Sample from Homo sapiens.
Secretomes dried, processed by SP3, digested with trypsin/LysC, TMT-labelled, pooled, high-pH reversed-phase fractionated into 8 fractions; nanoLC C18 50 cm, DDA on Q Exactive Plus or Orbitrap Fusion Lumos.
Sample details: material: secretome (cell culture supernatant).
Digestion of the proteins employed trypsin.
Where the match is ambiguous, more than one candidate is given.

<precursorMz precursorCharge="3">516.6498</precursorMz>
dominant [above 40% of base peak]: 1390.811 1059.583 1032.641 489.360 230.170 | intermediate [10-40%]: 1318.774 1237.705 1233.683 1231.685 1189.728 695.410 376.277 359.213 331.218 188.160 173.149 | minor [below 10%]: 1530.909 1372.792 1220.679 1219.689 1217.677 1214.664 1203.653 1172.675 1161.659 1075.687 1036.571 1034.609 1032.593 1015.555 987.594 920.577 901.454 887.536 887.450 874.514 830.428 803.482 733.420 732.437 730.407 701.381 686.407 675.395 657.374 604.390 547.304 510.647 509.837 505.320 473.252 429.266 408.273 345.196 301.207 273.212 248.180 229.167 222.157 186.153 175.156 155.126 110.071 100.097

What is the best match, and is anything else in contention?
[TMT6plex]-ENGK[TMT6plex]GDIK[TMT6plex]
Chance of being right: 0.99
Next best: none in contention

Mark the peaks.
[(230.170, "intact tag"), (331.218, "a1"), (359.213, "b1"), (376.277, "y1"), (473.252, "b2"), (489.360, "y2"), (509.837, "y5^2+"), (510.647, "p-18^3+"), (604.390, "y3"), (887.536, "b4"), (1059.583, "b6"), (1075.687, "y6"), (1172.675, "b7"), (1189.728, "y7")]